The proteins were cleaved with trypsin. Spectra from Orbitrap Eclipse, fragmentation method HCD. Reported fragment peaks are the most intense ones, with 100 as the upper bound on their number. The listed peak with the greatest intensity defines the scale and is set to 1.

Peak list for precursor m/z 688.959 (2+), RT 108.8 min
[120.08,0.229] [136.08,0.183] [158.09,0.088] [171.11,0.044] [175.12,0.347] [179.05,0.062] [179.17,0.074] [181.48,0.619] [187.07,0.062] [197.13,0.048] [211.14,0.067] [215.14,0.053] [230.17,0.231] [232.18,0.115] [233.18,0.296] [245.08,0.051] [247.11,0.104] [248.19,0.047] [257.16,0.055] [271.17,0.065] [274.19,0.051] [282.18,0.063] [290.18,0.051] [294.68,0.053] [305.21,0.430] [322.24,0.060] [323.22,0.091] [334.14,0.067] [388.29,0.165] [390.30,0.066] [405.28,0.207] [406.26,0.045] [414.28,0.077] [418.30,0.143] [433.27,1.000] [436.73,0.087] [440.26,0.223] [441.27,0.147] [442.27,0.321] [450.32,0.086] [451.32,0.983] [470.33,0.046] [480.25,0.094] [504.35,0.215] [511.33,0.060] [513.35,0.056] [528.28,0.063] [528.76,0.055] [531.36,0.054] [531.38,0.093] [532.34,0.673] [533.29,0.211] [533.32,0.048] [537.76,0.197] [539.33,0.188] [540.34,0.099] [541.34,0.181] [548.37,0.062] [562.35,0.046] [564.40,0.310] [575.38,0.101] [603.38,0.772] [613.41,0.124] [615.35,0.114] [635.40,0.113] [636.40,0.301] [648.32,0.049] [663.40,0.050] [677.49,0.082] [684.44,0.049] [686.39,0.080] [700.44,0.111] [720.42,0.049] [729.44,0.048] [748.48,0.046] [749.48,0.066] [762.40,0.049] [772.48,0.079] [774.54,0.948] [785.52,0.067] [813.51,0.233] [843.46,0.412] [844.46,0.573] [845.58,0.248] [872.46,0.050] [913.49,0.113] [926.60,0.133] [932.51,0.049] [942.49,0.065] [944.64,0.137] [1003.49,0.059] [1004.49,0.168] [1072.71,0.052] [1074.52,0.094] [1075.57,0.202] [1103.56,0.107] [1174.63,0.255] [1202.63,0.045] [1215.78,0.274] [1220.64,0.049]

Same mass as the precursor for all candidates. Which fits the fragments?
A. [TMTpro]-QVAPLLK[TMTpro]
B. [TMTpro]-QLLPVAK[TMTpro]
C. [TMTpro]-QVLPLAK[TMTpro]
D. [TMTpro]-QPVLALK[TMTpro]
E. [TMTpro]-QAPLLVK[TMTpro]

Best fit: A
The counts of b and y ions that match are 12 for A, 4 for B, 6 for C, 6 for D and 4 for E.

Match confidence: firm
What each peak is: 282.18 internal APL | 305.21 intact tag | 405.28 a1 | 433.27 b1 | 451.32 y1 | 504.35 a2 | 532.34 b2 | 564.40 y2 | 575.38 a3 | 603.38 b3 | 677.49 y3 | 700.44 b4 | 774.54 y4 | 785.52 a5 | 813.51 b5 | 845.58 y5 | 926.60 b6 | 944.64 y6